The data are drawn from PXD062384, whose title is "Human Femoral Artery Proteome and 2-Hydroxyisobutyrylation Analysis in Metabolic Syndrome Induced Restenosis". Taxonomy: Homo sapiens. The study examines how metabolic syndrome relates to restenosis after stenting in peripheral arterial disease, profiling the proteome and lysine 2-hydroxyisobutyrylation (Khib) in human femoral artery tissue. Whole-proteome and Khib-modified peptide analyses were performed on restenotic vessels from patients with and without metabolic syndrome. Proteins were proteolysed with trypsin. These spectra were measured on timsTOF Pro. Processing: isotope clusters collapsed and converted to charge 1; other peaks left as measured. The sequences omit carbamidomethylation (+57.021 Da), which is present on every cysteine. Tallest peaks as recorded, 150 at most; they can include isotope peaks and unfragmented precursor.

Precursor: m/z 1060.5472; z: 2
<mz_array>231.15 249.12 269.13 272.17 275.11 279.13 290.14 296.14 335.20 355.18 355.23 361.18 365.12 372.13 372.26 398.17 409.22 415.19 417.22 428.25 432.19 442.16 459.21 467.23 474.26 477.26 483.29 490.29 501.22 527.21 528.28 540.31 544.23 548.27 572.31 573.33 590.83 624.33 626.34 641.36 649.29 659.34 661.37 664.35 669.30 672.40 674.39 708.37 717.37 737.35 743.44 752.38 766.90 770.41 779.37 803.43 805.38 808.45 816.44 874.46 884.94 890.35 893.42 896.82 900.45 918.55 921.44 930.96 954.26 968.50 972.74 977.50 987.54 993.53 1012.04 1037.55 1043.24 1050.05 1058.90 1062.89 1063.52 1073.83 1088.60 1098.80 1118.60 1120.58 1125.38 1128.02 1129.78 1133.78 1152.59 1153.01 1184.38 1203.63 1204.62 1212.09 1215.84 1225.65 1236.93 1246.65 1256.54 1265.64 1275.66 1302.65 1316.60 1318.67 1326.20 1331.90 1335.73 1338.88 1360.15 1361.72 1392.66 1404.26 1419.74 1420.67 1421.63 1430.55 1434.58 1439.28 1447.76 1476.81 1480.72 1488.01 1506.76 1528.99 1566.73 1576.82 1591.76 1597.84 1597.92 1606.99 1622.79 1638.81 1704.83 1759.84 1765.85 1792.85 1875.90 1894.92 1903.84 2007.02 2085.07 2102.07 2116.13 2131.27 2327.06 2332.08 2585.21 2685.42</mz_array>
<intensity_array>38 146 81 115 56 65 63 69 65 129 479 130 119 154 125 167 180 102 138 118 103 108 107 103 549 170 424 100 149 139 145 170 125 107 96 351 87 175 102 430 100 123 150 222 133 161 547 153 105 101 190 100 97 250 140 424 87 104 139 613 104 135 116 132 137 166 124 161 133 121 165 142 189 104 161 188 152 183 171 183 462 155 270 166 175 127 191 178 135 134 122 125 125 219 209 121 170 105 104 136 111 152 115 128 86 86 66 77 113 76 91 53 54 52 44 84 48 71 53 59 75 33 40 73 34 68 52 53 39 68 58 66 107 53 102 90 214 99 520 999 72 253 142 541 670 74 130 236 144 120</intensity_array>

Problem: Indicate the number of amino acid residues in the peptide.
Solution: 19 residues.

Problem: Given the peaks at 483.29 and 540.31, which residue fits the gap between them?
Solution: For a gap of 57.02, the match is glycine (G), with residue mass 57.02.

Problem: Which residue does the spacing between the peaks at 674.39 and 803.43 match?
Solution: They sit 129.04 apart, and that matches glutamate (E) (residue mass 129.04).

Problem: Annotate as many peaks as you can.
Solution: 290.14 [y2 +DR]; 361.18 [y3 +A]; 474.26 [y4 +L]; 573.33 [y5 +V]; 674.39 [y6 +T]; 803.43 [y7 +E]; 874.46 [y8 +A]; 987.54 [y9 +L]; 1088.60 [y10 +T]; 1203.63 [y11 +D]; 1765.85 [y16]; 2007.02 [y18 +LQ]; 355.23 [b3 +ILQ]; 483.29 [b4 +Q]; 540.31 [b5 +G]; 641.36 [b6 +T]; 770.41 [b7 +E]; 1246.65 [b11]; 1875.90 [y17-18]; 624.33 [b6-17]; 752.38 [b7-18]; 900.45 [b8-17]; 415.19 [QQGT internal]

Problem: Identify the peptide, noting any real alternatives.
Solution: ILQQGTEFDTLAETVLADR (prob. 0.99)

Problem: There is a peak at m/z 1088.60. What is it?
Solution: The signal at m/z 1088.60 corresponds to y10, namely the last 10 residues (TLAETVLADR), charge 1+.